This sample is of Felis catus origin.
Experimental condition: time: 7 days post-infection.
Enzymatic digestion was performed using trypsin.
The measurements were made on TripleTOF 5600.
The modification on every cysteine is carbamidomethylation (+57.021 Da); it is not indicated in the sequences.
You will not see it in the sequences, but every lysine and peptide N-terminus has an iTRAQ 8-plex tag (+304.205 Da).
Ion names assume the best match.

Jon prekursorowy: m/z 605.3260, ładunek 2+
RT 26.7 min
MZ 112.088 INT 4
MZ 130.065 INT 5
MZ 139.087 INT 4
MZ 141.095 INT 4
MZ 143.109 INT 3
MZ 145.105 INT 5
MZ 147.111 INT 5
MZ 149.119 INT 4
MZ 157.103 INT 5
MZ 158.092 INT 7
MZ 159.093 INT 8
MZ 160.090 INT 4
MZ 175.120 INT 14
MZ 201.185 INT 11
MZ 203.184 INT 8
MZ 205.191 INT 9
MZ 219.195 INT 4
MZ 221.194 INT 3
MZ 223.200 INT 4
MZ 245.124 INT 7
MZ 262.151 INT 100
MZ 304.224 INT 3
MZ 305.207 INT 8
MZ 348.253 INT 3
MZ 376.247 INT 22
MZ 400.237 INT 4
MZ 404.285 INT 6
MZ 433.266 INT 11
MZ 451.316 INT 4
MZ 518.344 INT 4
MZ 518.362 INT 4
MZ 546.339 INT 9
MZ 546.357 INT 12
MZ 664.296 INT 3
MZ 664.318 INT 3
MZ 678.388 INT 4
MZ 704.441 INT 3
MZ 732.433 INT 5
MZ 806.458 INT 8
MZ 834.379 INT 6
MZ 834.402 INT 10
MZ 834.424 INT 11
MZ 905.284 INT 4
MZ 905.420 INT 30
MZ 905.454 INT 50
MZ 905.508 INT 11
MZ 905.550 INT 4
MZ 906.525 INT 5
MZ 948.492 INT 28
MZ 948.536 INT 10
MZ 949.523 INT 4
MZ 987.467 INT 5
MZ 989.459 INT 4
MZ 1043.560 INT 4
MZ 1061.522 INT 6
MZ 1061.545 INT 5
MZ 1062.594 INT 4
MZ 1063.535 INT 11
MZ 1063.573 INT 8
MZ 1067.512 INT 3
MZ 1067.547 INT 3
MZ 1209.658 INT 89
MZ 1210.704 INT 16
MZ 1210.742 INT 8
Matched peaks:
175.120,y1 +R
262.151,y2 +S
664.296,y5 +WTD
834.402,y7 +GL
376.247,b1 +A
433.266,b2 +G
546.357,b3 +L
732.433,b4 +W
948.492,b6 +TD
158.092,y1-NH3
245.124,y2-NH3
348.253,a1
518.362,a3
159.093,W immonium
Match: AGLWTDSR
Confidence: 99%
Modified residues: only the fixed ones | Chemical formula: C46[13C]7H84N15[15N]O16 | Precursor mass error: -6.8 ppm | Cleavages seen: 6 of 7 | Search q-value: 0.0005 | From protein: X-prolyl aminopeptidase 2 (XPNPEP2, A0ABI7W527) | Taxon: Felis catus | Order not shown by the fragments: T5-D6